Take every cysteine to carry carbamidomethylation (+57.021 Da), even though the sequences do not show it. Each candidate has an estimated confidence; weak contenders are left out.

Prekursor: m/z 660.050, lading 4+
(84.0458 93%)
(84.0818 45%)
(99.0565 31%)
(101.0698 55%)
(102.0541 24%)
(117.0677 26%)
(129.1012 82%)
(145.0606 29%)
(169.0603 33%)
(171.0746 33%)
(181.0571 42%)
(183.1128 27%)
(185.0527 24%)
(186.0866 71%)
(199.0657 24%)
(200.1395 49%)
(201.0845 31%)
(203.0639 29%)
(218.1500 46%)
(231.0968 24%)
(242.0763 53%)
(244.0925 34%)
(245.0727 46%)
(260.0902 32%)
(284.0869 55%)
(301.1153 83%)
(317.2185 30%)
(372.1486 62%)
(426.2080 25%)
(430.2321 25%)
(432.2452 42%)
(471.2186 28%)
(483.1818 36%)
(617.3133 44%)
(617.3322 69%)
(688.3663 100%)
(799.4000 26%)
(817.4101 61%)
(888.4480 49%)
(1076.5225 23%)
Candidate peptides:
  GSDESDDAKTEAQVQSTAEAGQDVAK, 0.90
Chemical formula: C104H169N31O49
Monoisotopic mass: 2636.1685 Da
Explained intensity: 60%
Backbone bonds with an ion: 10 of 25
Protein match: Dihydrolipoyllysine-residue acetyltransferase component of pyruvate dehydrogenase complex (pdhC, P21883)
Position in protein: 88-113
Species: Bacillus subtilis
Measured neutral mass: 2636.171 Da
Order not shown by the fragments: G1-S2, E4-Q15, S16-T17, G21-Q22, A25-K26
Ions assigned: 688.3663 = y_7; 84.0458 = immonium E-H2O; 301.1153 = GQD internal; 129.1012 = y_1-H2O; 617.3322 = y_6; 817.4101 = y_8; 101.0698 = immonium Q; 242.0763 = b_3-H2O; 888.4480 = y_9; 200.1395 = y_2-H2O; 218.1500 = y_2; 84.0818 = immonium K-NH3; 432.2452 = y_4; 260.0902 = b_3; 317.2185 = y_3; 145.0606 = b_2; 117.0677 = a_2; 799.4000 = y_8-H2O; 430.2321 = AKTE internal; 102.0541 = immonium E; 1076.5225 = y_11

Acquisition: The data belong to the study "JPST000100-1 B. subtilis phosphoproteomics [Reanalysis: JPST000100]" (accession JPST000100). The sample was sourced from Bacillus subtilis. The sample: extract: phosphopeptide enrichment. Digestion enzyme: trypsin. The mass spectrometer used for acquisition was TripleTOF 5600.